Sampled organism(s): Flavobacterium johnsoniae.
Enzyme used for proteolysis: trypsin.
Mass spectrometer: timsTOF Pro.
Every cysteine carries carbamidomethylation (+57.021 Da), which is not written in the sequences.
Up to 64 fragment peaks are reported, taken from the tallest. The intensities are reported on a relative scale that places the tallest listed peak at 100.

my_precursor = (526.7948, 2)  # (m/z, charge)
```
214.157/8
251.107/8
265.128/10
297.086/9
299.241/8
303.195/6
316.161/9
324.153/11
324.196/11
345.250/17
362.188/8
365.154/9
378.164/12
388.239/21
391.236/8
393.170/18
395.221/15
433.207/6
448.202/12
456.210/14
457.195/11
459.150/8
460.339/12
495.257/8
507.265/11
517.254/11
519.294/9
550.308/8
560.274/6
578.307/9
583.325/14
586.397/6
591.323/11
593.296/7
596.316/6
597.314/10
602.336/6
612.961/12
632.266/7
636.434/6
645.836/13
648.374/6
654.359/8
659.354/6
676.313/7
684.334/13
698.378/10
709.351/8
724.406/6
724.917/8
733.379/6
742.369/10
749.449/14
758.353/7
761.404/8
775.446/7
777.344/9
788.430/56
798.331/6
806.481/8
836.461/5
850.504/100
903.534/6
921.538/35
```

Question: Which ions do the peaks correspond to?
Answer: 345.250 y3 +VVK; 586.397 y5 +QI; 749.449 y6 +Y; 850.504 y7 +T; 921.538 y8 +A; 903.534 y8-18

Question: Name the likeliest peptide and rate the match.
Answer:
  MATYQIVVK [99%]